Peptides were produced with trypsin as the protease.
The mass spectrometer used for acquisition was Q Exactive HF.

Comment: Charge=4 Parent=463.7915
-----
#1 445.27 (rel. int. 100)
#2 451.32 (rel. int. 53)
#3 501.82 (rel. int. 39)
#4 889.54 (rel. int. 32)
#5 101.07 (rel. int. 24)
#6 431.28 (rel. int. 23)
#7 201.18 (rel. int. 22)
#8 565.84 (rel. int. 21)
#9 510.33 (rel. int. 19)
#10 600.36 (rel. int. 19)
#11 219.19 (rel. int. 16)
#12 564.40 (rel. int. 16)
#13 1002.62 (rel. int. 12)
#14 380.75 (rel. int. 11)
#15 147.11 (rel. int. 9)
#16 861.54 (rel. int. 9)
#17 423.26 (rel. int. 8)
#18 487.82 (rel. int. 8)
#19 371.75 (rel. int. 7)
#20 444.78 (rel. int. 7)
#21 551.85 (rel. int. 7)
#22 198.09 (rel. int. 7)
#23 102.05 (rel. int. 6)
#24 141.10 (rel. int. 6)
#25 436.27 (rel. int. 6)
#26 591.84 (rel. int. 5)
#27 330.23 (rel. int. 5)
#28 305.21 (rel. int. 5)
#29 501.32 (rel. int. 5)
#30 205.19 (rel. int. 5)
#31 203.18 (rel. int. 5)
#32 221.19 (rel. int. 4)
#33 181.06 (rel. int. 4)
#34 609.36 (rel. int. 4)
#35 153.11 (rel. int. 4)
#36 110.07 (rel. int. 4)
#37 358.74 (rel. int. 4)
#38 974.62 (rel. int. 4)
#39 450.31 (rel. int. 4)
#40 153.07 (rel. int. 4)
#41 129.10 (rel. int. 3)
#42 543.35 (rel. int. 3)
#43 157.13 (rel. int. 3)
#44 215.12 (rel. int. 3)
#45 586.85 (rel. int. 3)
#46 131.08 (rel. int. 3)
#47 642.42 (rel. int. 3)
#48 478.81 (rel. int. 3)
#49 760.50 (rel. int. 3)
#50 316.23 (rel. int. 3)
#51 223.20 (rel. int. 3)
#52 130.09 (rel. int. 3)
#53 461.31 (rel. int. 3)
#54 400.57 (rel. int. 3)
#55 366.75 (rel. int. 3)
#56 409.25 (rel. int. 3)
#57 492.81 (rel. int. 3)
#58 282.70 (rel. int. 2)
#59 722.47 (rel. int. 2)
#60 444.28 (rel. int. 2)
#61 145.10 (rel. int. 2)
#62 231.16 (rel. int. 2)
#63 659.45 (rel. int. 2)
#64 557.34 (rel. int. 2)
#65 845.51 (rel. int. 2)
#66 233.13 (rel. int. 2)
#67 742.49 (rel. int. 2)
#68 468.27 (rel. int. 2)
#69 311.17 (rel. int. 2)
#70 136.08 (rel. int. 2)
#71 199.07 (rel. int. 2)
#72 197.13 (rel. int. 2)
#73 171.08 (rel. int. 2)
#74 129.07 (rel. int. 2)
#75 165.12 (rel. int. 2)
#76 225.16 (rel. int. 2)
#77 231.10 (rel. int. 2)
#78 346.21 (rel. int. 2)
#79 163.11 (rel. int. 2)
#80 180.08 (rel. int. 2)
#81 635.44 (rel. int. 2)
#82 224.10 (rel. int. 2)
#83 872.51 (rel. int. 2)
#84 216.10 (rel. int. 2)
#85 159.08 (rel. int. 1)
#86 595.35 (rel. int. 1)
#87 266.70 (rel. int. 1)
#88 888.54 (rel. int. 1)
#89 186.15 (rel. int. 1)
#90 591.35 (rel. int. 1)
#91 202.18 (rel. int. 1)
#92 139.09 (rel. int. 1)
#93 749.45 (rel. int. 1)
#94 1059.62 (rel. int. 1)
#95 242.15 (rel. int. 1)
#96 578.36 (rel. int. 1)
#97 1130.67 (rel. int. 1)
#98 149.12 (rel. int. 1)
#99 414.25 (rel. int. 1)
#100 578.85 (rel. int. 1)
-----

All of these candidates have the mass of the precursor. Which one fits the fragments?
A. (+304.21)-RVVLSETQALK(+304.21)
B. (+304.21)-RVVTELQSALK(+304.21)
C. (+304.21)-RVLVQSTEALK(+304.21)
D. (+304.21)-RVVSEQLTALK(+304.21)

Choice B, (+304.21)-RVVTELQSALK(+304.21).

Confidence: 0.99
Fragment matches:
- 101.07: immonium Q
- 102.05: immonium E
- 131.08: int(SA-CO)
- 159.08: int(SA)
- 198.09: int(QS-H2O)
- 216.10: int(QS)
- 231.10: int(TE)
- 231.16: b1^2
- 282.70: y2^2
- 305.21: intact tag
- 330.23: b3^2
- 371.75: b4-H2O^2
- 380.75: b4^2
- 436.27: b5-H2O^2
- 445.27: b5^2
- 451.32: y1
- 492.81: b6-H2O^2
- 501.82: b6^2
- 543.35: b2-NH3
- 557.34: b7-NH3^2
- 564.40: y2
- 565.84: b7^2
- 600.36: b8-H2O^2
- 609.36: b8^2
- 635.44: y3
- 642.42: b3-NH3
- 659.45: b3
- 722.47: y4
- 742.49: b4-H2O
- 760.50: b4
- 861.54: a5
- 872.51: b5-NH3
- 889.54: b5
- 974.62: a6
- 1002.62: b6
- 1130.67: b7